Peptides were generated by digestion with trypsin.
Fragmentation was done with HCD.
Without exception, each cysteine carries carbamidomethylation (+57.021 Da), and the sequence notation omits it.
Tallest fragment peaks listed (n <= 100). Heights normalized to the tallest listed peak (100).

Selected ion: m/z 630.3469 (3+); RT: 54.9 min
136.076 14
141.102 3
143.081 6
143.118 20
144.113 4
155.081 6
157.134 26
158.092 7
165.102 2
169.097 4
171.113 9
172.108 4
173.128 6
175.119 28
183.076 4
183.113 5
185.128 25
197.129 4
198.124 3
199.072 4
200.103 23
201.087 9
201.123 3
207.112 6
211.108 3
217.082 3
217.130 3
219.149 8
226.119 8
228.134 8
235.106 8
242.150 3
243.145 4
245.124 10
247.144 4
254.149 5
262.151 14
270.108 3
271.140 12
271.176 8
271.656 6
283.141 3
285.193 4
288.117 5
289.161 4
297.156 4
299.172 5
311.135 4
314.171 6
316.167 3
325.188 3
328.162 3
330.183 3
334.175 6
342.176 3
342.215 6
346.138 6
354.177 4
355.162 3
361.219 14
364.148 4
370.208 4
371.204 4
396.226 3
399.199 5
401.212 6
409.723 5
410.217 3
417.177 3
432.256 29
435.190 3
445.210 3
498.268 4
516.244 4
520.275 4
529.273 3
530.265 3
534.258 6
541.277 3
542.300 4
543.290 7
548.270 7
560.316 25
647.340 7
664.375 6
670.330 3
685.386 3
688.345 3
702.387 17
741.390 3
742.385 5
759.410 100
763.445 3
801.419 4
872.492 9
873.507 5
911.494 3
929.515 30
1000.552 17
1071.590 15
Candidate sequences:
#1 IAESFVK[Carbamyl]AAGIGAAQAVSR (prob. 90%)
Modifications: carbamylation on K7
Elemental formula: C82H137N25O26
Monoisotopic mass: 1888.0167 Da
Precursor mass error: +1.2 ppm
Explained intensity: 79%
Bond coverage: 15 of 18
Residues the ladder does not order: I1-A2, S4-F5
Ions assigned: y1 = 175.119, y2 = 262.151, y3 = 361.219, y4 = 432.256, y5 = 560.316, y7 = 702.387, y8 = 759.410, y9 = 872.492, y10 = 929.515, y11 = 1000.552, y12 = 1071.590, b2 = 185.128, b3 = 314.171, b5 = 548.270, b6 = 647.340, b7 2+ = 409.723, y1-NH3 = 158.092, y2-NH3 = 245.124, y3-H2O 2+ = 172.108, y5-H2O = 542.300, y5-NH3 = 543.290, y5-H2O 2+ = 271.656, y8-NH3 = 742.385, y8-H2O 2+ = 371.204, b5-H2O = 530.265, b7-NH3 = 801.419, b7-NH3 2+ = 401.212, a2 = 157.134, a5 = 520.275, internal-AA = 143.081, internal-GI-CO = 143.118, internal-GI = 171.113, internal-AE-H2O = 183.076, internal-ES-H2O = 199.072, internal-AQ = 200.103, internal-AE = 201.087, internal-SF-CO = 207.112, internal-ES = 217.082, internal-FV-CO = 219.149, internal-GIG = 228.134, internal-SF = 235.106, internal-AGI = 242.150, internal-K[Carbamyl]A = 243.145, internal-FV = 247.144, internal-AES-H2O = 270.108, internal-AAQ = 271.140, internal-VK[Carbamyl] = 271.176, internal-AES = 288.117, internal-QAV = 299.172, internal-SFV-H2O = 316.167, internal-GAAQ = 328.162, internal-SFV = 334.175, internal-AAQA = 342.176, internal-VK[Carbamyl]A = 342.215, internal-ESF-H2O = 346.138, internal-ESF = 364.148, internal-AQAV = 370.208, internal-AESF = 435.190